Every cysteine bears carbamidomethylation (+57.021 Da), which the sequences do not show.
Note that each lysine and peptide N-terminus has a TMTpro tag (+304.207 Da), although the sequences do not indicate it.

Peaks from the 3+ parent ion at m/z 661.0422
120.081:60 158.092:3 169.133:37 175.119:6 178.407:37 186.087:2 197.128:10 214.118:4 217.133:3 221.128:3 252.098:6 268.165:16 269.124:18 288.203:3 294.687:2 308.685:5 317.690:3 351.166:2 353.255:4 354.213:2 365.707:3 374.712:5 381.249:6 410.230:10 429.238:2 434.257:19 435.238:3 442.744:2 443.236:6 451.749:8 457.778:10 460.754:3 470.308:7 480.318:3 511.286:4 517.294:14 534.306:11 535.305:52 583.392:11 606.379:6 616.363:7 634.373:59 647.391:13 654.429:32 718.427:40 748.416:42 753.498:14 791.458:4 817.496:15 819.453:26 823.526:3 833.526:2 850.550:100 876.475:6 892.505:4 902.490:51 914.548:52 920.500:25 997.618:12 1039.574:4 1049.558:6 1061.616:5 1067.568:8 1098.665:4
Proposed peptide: ETVNATFPVAIVM[Oxidation]LR (confidence 99%)
Modified residues: oxidation on M13; Error: +0.5 ppm; Bonds covered: 14 of 14; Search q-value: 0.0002; Protein's organism: Homo sapiens; Observed mass: 1980.105 Da
Peaks accounted for: y1 +R = 175.119; y2 +L = 288.203; y3 +M[Oxidation] = 435.238; y4 +V = 534.306; y5 +I = 647.391; y6 +A = 718.427; y7 +V = 817.496; y8 +P = 914.548; y8++ = 457.778; y9 +F = 1061.616; b1 +E = 434.257; b2 +T = 535.305; b3 +V = 634.373; b4 +N = 748.416; b5 +A = 819.453; b6 +T = 920.500; b7 +F = 1067.568; y1-NH3 = 158.092; y4-CH4SO = 470.308; y5-CH4SO = 583.392; y6-CH4SO = 654.429; y7-CH4SO = 753.498; y8-CH4SO = 850.550; y9-CH4SO = 997.618; y10-CH4SO = 1098.665; b2-H2O = 517.294; b3-H2O = 616.363; b6-H2O = 902.490; b7-H2O = 1049.558; a3 = 606.379; a5 = 791.458; a6 = 892.505; a7 = 1039.574; int PV-CO = 169.133; int NA = 186.087; int PV = 197.128; int VN = 214.118; int PVA = 268.165; int PVAI = 381.249; int PVAIV = 480.318; F immonium = 120.081

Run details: The analysed material came from Homo sapiens. Cells lysed in 8 M urea/EPPS, reduced (TCEP), alkylated (iodoacetamide), methanol-chloroform precipitated, trypsin digested, TMT labelled and fractionated; analysed on Orbitrap Fusion Lumos. Protease: trypsin. Fragmentation: HCD; instrument: Orbitrap Fusion Lumos.